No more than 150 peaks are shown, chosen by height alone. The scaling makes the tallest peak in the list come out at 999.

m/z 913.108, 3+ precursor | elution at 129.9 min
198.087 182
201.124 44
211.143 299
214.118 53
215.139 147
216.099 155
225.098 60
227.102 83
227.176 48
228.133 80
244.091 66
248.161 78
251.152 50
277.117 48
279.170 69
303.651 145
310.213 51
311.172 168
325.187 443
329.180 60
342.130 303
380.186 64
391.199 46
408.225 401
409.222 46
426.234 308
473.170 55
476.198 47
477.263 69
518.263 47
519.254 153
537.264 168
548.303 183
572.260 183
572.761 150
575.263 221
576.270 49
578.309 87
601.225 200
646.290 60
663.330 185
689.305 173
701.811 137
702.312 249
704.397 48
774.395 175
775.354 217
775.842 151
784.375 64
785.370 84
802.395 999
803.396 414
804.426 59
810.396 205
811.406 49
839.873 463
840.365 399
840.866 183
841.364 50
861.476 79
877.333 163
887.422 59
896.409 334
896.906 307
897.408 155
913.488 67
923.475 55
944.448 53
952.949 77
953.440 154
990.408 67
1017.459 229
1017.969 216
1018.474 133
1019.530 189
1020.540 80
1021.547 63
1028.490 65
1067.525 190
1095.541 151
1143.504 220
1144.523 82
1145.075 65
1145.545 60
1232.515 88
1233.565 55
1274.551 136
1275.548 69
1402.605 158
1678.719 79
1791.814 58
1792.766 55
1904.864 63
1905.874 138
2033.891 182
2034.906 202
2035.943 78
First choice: SHHNVGGLPEDMQFELIEPLNTLF
Confidence: near certain
Mods: none; Explained intensity: 55%; Bond coverage: 15 of 23; Measured neutral mass: 2736.302 Da; Specificity: one end was not made by the enzyme
Ion assignments: internal VGG 214.118 | b2 225.098 | internal GGL 228.133 | y2 279.170 | internal LNT-H2O 311.172 | internal PLN 325.187 | internal LNT 329.180 | internal PED 342.130 | internal PLNT 426.234 | internal PEDM 473.170 | b4 476.198 | internal QFEL 518.263 | b11²⁺ 572.260 | b11²⁺ M+1 572.761 | b5 575.263 | b5 M+1 576.270 | internal PEDMQ 601.225 | b7 689.305 | b13²⁺ 701.811 | y6 704.397 | a8 774.395 | b14²⁺ 775.354 | b8-H2O 784.375 | b8-NH3 785.370 | b8 802.395 | b8 M+1 803.396 | b15²⁺ 839.873 | b16²⁺ 896.409 | b16²⁺ M+1 896.906 | b16²⁺ M+2 897.408 | b17-NH3²⁺ 944.448 | b17²⁺ 952.949 | b18²⁺ 1017.459 | b18²⁺ M+1 1017.969 | b18²⁺ M+2 1018.474 | b10 1028.490 | b11 1143.504 | b12 1274.551 | b12 M+1 1275.548 | b13 1402.605 | b15 1678.719 | b16 1791.814 | b17 1904.864 | b17 M+1 1905.874

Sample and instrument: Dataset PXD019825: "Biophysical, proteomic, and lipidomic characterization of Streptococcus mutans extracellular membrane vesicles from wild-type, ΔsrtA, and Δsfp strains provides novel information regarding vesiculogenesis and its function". Sampled organism(s): Streptococcus mutans serotype C. Conditions of this sample: material: cytoplasmic membrane; medium: Terleckyj defined medium; genotype: srtA deletion. Digestion of the proteins employed trypsin. Recorded on Q Exactive HF.